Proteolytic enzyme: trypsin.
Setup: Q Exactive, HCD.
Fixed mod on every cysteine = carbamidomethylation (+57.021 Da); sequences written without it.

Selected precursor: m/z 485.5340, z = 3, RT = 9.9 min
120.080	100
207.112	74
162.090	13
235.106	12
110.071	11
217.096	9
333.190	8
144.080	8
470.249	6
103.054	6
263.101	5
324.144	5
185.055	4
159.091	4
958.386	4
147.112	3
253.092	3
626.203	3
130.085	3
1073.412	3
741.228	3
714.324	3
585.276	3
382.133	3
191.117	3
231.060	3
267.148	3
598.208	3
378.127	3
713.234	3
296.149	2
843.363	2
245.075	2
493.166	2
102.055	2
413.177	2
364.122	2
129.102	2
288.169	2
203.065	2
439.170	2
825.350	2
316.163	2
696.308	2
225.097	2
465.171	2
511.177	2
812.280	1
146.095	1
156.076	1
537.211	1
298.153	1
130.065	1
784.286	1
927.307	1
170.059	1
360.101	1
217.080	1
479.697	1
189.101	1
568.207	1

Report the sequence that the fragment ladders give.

The precursor at m/z 485.5340, charge 3+, has a neutral mass of 1453.580 Da.

y series | from C-terminus | start H2O + H+ (19.018):
y1 147.112: +128.094 = K
y2 333.190: +186.078 = W
y3 470.249: +137.059 = H
y4 585.276: +115.027 = D
y5 714.324: +129.048 = E
y6 843.363: +129.039 = E
y7 958.386: +115.023 = D
y8 1073.412: +115.026 = D
Final y -> MH+: 381.18 = a gap of unknown composition

Putting the steps together: <gap 381.18>DDEEDHWK. This is not a full sequence.

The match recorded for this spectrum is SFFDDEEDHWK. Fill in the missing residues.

- SFF: calculated 381.169, observed 381.18
The whole peptide comes to 1453.579 Da, against 1453.580 measured.

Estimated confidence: 99%
Ion assignments: 147.11 (y1); 333.19 (y2); 470.25 (y3); 585.28 (y4); 714.32 (y5); 843.36 (y6); 958.39 (y7); 479.70 (y7^2+); 1073.41 (y8); 537.21 (y8^2+); 235.11 (b2); 129.10 (y1-18); 130.09 (y1-17); 316.16 (y2-17); 696.31 (y5-18); 825.35 (y6-18); 413.18 (y6-18^2+); 217.10 (b2-18); 207.11 (a2); 203.07 (int(DD-28)); 217.08 (int(DE-28)); 225.10 (int(DH-28)); 231.06 (int(DD)); 245.08 (int(DE)); 253.09 (int(DH)); 263.10 (int(FD)); 296.15 (int(HW-28)); 324.14 (int(HW)); 360.10 (int(DDE)); 364.12 (int(EDH-18)); 378.13 (int(FDD)); 382.13 (int(EDH)); 439.17 (int(DHW)); 511.18 (int(EEDH)); 102.06 (immonium E); 110.07 (immonium H); 120.08 (immonium F); 159.09 (immonium W)